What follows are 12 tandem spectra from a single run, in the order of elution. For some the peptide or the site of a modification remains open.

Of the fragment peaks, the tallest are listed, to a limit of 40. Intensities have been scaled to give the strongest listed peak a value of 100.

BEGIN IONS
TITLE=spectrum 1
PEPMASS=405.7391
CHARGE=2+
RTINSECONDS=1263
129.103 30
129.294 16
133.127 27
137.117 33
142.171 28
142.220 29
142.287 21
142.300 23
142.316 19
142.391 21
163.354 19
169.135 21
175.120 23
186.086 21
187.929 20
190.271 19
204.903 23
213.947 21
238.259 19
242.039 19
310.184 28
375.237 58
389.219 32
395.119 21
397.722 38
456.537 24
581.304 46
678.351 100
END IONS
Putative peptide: K[+4.0251]PAAEER[+6.0201]
Probability: 0.98
Chemical formula: C27[13C]6H53[2H]4N11O12
Calculated monoisotopic mass: 809.4641 Da
Precursor error: -0.5 ppm
Source protein: MOB kinase activator 2 (MOB2, Q70IA6)
Taxon: Homo sapiens
Peaks accounted for:
- 310.184: y2
- 581.304: y5
- 678.351: y6

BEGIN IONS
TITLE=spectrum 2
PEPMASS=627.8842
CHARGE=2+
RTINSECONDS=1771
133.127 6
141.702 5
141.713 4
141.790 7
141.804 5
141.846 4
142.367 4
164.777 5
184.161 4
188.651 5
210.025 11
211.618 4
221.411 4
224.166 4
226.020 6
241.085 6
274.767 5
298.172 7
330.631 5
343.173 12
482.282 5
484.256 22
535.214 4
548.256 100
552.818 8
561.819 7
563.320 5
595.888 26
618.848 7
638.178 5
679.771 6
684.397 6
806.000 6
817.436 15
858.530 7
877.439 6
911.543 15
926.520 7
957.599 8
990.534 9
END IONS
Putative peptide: K[+4.0251]K[+4.0251]IEHDVVM[+15.9949]K[+4.0251]
Probability: 0.85
Next best: something unlisted, probability 0.15
Chemical formula: C54H83[2H]12N15O16S
Calculated monoisotopic mass: 1253.7555 Da
Precursor error: -1.3 ppm
Source protein: Leydig cell tumor 10 kDa protein homolog (C19orf53, Q9UNZ5)
Taxon: Homo sapiens
Peaks accounted for:
- 298.172: y2
- 877.439: y7
- 990.534: y8
- 561.819: y9²⁺
- 858.530: b7
- 957.599: b8
- 552.818: b9²⁺
- 133.127: y1-H2O
- 684.397: y6-CH4SO
- 926.520: y8-CH4SO
- 595.888: p-CH4SO²⁺

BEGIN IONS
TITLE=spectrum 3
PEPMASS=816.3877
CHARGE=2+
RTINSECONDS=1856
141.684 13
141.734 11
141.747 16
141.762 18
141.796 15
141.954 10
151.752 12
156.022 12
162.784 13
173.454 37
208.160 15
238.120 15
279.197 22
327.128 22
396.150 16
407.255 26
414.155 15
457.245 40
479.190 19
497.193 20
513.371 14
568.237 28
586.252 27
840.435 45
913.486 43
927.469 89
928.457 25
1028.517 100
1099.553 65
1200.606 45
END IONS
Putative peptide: EGTGSTATSSSSTAGAAGK[+4.0251]
Probability: 0.90
Chemical formula: C62H102[2H]4N20O31
Calculated monoisotopic mass: 1630.7584 Da
Precursor error: +1.5 ppm
Source protein: Eukaryotic translation initiation factor 3 subunit H (EIF3H, O15372)
Taxon: Homo sapiens
Peaks accounted for:
- 208.160: y2
- 279.197: y3
- 407.255: y5
- 840.435: y10
- 927.469: y11
- 1028.517: y12
- 1099.553: y13
- 1200.606: y14
- 327.128: b4-H2O
- 586.252: b7-H2O

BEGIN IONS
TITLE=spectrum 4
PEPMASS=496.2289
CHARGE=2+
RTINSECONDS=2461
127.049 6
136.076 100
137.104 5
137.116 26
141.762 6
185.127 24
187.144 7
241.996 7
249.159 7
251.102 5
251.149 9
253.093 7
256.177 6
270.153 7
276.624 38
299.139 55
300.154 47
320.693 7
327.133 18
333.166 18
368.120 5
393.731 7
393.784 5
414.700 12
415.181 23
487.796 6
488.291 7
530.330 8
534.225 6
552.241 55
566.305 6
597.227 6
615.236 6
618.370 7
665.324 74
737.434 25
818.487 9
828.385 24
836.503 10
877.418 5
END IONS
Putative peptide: YYLHDDR[+10.0083]
Probability: 0.99
Chemical formula: C38[13C]6H60N8[15N]4O14
Calculated monoisotopic mass: 990.4435 Da
Precursor error: -0.2 ppm
Source protein: Thyroid hormone receptor-associated protein 3 (THRAP3, Q9Y2W1)
Taxon: Homo sapiens
Peaks accounted for:
- 185.127: y1
- 300.154: y2
- 415.181: y3
- 552.241: y4
- 276.624: y4²⁺
- 665.324: y5
- 333.166: y5²⁺
- 828.385: y6
- 414.700: y6²⁺
- 327.133: b2
- 534.225: y4-H2O
- 299.139: a2
- 251.149: int(LH)
- 253.093: int(HD)
- 368.120: int(HDD)
- 136.076: imm(Y)

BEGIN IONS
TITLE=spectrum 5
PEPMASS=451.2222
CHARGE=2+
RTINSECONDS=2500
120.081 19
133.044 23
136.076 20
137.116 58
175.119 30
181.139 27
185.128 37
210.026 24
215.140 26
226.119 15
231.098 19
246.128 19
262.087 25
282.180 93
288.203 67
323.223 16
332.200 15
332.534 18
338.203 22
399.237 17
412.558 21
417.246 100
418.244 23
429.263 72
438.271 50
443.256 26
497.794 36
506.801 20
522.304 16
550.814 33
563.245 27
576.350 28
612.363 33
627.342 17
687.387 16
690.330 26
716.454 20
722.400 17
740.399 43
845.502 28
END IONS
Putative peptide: no confident match

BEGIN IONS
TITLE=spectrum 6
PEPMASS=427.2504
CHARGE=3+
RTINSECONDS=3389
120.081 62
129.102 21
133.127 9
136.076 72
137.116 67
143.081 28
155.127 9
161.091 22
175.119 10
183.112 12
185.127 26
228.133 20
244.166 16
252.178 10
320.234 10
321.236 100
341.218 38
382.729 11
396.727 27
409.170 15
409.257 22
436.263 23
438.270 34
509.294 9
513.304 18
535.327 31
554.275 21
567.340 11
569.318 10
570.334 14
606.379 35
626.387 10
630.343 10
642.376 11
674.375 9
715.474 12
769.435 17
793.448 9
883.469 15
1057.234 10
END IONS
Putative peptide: FK[+8.0142]LNYAVDK[+8.0142]R[+10.0083]
Probability: 0.99
Chemical formula: C40[13C]18H92N8[15N]8O15
Calculated monoisotopic mass: 1278.7295 Da
Precursor error: -0.1 ppm
Source protein: ESF1 homolog (ESF1, Q9H501)
Taxon: Homo sapiens
Peaks accounted for:
- 185.127: y1
- 321.236: y2
- 436.263: y3
- 535.327: y4
- 606.379: y5
- 769.435: y6
- 883.469: y7
- 674.375: b5
- 228.133: int(LN)
- 120.081: imm(F)
- 136.076: imm(Y)

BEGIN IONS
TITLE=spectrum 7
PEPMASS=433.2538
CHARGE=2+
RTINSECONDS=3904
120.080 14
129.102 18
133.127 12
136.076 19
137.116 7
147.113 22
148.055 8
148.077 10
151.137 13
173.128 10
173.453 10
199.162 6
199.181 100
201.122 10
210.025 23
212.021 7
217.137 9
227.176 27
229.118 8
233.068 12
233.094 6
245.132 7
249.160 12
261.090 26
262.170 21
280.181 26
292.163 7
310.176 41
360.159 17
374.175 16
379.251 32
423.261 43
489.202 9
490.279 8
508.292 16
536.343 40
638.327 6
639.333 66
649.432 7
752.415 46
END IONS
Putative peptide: ILMEVEK[+4.0251]
Probability: 0.99
Chemical formula: C38H64[2H]4N8O12S
Calculated monoisotopic mass: 864.4928 Da
Precursor error: +0.2 ppm
Source protein: Putative RNA-binding protein Luc7-like 1 (LUC7L, Q9NQ29)
Taxon: Homo sapiens
Peaks accounted for:
- 151.137: y1
- 280.181: y2
- 379.251: y3
- 508.292: y4
- 639.333: y5
- 752.415: y6
- 227.176: b2
- 133.127: y1-H2O
- 262.170: y2-H2O
- 490.279: y4-H2O
- 199.181: a2
- 201.122: int(EV-CO)
- 217.137: int(LM-CO)
- 229.118: int(EV)
- 233.094: int(ME-CO)
- 245.132: int(LM)
- 261.090: int(ME)
- 360.159: int(MEV)
- 374.175: int(LME)
- 489.202: int(MEVE)

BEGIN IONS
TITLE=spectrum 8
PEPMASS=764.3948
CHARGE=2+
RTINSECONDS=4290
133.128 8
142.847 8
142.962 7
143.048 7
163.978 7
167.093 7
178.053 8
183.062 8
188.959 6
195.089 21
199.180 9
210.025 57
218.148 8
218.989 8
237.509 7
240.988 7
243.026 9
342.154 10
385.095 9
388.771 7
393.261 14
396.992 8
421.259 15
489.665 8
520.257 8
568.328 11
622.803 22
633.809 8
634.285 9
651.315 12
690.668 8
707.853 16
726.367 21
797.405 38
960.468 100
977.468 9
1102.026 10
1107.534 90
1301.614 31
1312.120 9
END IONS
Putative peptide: IIGHFYASQMAQR[+6.0201]
Probability: 0.99
Chemical formula: C62[13C]6H104N20O18S
Calculated monoisotopic mass: 1526.7759 Da
Precursor error: -0.6 ppm
Source protein: Insulin-like growth factor 2 mRNA-binding protein 1 (IGF2BP1, Q9NZI8)
Taxon: Homo sapiens
Peaks accounted for:
- 726.367: y6
- 797.405: y7
- 960.468: y8
- 1107.534: y9
- 622.803: y10²⁺
- 1301.614: y11
- 651.315: y11²⁺
- 707.853: y12²⁺
- 421.259: b4
- 568.328: b5
- 199.180: a2
- 393.261: a4
- 167.093: int(GH-CO)
- 195.089: int(GH)
- 342.154: int(GHF)

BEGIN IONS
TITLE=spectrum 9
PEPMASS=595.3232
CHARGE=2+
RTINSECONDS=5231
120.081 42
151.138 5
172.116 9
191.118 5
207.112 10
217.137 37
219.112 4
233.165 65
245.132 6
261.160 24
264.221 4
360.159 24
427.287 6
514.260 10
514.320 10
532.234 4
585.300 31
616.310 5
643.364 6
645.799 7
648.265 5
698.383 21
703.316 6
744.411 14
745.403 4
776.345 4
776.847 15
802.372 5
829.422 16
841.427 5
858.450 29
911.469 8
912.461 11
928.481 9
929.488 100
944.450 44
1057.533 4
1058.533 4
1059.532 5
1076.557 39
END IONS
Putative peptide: IFANTESYLK[+4.0251]
Probability: 0.99
Chemical formula: C55H80[2H]4N12O17
Calculated monoisotopic mass: 1188.6328 Da
Precursor error: -0.8 ppm
Source protein: Nuclear cap-binding protein subunit 1 (NCBP1, Q09161)
Taxon: Homo sapiens
Peaks accounted for:
- 151.138: y1
- 264.221: y2
- 427.287: y3
- 514.320: y4
- 643.364: y5
- 744.411: y6
- 858.450: y7
- 929.488: y8
- 1076.557: y9
- 261.160: b2
- 841.427: y7-NH3
- 911.469: y8-H2O
- 912.461: y8-NH3
- 1058.533: y9-H2O
- 1059.532: y9-NH3
- 233.165: a2
- 191.118: int(FA-CO)
- 219.112: int(FA)
- 120.081: imm(F)

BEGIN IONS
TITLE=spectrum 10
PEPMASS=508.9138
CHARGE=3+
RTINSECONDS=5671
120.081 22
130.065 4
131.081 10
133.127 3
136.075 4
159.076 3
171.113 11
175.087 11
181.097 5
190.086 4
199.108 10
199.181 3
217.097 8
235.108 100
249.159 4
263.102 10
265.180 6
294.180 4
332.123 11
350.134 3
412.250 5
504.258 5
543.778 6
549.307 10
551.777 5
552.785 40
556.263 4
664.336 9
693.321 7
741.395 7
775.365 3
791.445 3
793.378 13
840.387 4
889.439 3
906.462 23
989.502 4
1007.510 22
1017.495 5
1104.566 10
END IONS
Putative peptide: DFSAPTLEDHFNK[+4.0251]
Probability: 0.99
Chemical formula: C68H93[2H]4N17O23
Calculated monoisotopic mass: 1523.7194 Da
Precursor error: +0.1 ppm
Source protein: Microfibrillar-associated protein 1 (MFAP1, P55081)
Taxon: Homo sapiens
Peaks accounted for:
- 265.180: y2
- 412.250: y3
- 549.307: y4
- 664.336: y5
- 793.378: y6
- 906.462: y7
- 1007.510: y8
- 504.258: y8²⁺
- 1104.566: y9
- 552.785: y9²⁺
- 263.102: b2
- 350.134: b3
- 133.127: y1-H2O
- 775.365: y6-H2O
- 889.439: y7-NH3
- 989.502: y8-H2O
- 543.778: y9-H2O²⁺
- 332.123: b3-H2O
- 235.108: a2
- 131.081: int(SA-CO)
- 159.076: int(SA)
- 171.113: int(PT-CO)
- 181.097: int(PT-H2O)
- 199.108: int(PT)
- 556.263: int(PTLED)
- 693.321: int(PTLEDH)
- 120.081: imm(F)

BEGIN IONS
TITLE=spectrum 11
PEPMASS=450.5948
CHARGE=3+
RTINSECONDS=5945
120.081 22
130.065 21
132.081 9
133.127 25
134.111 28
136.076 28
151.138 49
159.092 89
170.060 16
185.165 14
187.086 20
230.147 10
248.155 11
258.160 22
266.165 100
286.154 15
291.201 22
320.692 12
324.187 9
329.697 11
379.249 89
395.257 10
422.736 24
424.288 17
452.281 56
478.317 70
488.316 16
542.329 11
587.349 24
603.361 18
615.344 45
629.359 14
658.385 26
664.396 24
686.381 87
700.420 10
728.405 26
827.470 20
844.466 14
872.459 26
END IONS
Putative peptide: K[+4.0251]VM[+15.9949]HLQDVEVK[+4.0251]
Probability: 0.35
Next best: something unlisted, probability 0.65
Peaks accounted for:
- 151.138: y1
- 379.249: y3
- 478.317: y4
- 872.459: b7
- 133.127: y1-H2O
- 134.111: y1-NH3
- 844.466: a7

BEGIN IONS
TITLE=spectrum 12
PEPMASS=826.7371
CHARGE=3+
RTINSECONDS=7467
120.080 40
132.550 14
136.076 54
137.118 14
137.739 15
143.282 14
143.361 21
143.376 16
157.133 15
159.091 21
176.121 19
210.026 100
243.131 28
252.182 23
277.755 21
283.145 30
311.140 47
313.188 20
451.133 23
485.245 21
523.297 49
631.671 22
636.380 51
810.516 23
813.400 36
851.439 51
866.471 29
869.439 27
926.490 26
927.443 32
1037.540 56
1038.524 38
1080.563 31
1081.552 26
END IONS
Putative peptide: IAQLEEELEEEQGNTELINDR[+6.0201]
Probability: 0.90
Chemical formula: C96[13C]6H166N28O43
Calculated monoisotopic mass: 2477.1865 Da
Precursor error: +1.2 ppm
Source protein: Myosin-9 (MYH9, P35579)
Taxon: Homo sapiens
Peaks accounted for:
- 523.297: y4
- 636.380: y5
- 866.471: y7
- 1037.540: y9
- 313.188: b3
- 813.400: b7
- 926.490: b8
- 157.133: a2

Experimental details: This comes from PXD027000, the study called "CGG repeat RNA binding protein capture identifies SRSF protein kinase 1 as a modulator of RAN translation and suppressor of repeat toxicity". Sampled organism(s): Homo sapiens. Recorded for this sample: strain: HEK293T; material: cells; extract: FLAG pull-down of PP7-tagged RNA. Enzyme: trypsin. How were the spectra acquired? On Orbitrap Fusion, using HCD.